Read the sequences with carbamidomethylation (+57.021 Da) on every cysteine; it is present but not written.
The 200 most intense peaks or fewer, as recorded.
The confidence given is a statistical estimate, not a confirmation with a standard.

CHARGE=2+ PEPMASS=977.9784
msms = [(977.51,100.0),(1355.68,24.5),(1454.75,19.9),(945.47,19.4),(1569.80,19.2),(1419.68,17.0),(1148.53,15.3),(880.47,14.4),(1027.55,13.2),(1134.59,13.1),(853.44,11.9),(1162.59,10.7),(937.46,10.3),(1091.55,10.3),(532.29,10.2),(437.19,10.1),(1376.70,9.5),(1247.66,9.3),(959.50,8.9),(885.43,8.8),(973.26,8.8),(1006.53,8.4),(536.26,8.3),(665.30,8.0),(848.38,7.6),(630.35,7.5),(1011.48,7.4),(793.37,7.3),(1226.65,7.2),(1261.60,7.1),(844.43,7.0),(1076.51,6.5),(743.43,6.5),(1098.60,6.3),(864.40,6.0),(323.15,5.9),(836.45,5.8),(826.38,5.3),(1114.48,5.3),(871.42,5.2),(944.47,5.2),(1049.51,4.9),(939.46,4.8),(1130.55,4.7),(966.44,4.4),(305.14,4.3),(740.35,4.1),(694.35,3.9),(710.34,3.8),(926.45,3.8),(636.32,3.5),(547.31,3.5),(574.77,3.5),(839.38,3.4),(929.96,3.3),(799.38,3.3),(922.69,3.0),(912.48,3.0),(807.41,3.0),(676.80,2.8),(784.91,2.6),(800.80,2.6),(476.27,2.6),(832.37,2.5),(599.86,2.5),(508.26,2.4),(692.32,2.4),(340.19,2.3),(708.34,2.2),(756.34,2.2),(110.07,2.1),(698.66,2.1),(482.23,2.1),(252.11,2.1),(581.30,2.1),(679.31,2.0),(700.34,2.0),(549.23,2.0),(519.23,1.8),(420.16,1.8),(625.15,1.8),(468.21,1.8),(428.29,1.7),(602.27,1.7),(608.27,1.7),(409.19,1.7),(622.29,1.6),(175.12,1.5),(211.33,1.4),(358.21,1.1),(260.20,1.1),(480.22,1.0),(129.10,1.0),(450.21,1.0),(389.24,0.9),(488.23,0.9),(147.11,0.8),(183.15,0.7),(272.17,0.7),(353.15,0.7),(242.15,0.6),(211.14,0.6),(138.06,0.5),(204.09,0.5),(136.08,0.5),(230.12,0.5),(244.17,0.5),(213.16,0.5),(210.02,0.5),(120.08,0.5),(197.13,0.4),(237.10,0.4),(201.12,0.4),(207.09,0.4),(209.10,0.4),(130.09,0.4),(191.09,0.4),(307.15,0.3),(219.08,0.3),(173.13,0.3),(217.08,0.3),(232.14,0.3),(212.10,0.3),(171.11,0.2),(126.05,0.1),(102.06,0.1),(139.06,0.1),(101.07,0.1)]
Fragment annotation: 147.11 is y(1), 260.20 is y(2), 389.24 is y(3), 476.27 is y(4), 547.31 is y(5), 694.35 is y(6), 807.41 is y(7), 944.47 is y(8), 1091.55 is y(9), 1162.59 is y(10), 1419.68 is y(12), 710.34 is y(12)^2, 885.43 is y(15)^2, 323.15 is b(3), 437.19 is b(4), 536.26 is b(5), 665.30 is b(6), 793.37 is b(7), 864.40 is b(8), 1011.48 is b(9), 1148.53 is b(10), 574.77 is b(10)^2, 1261.60 is b(11), 740.35 is b(13)^2, 848.38 is b(15)^2, 129.10 is y(1)-H2O, 130.09 is y(1)-NH3, 630.35 is y(6)-CH4SO, 743.43 is y(7)-CH4SO, 1027.55 is y(9)-CH4SO, 1098.60 is y(10)-CH4SO, 1226.65 is y(11)-CH4SO, 1454.75 is y(13)-CH4SO, 853.44 is y(15)-CH4SO^2, 305.14 is b(3)-H2O, 420.16 is b(4)-NH3, 519.23 is b(5)-NH3, 622.29 is b(11)-H2O^2, 839.38 is b(15)-H2O^2, 409.19 is a(4), 508.26 is a(5), 480.22 is int. HNVE, 101.07 is imm(Q), 102.06 is imm(E), 110.07 is imm(H), 120.08 is imm(F)
Likeliest peptide: NAHNVEQAFHIM[Oxidation]ASEIK [very strong]
Mods: oxidation on M12
Molecular formula: C84H131N25O27S
Precursor error: +2.8 ppm
Intensity explained: 40%
Bond coverage: 15 of 16
Order taken from the database: N1-A2

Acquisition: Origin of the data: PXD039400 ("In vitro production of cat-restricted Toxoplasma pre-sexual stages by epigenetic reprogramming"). Species in the dataset: Homo sapiens and Toxoplasma gondii RH. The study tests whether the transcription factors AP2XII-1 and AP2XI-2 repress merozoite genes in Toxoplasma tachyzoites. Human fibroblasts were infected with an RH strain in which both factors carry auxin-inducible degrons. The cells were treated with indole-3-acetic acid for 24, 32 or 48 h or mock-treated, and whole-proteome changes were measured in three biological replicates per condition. Recorded for this sample: strain: RH AP2XII-1 mAID / AP2XI-2 mAID; material: infected human foreskin fibroblast cells; genotype: AP2XII-1 and AP2XI-2 conditional double knockdown (auxin-inducible degron); treatment: indole-3-acetic acid (AP2 depletion); time: 48 h; medium: DMEM with 10% fetal bovine serum. Digest: trypsin. The measurements were made on Q Exactive HF.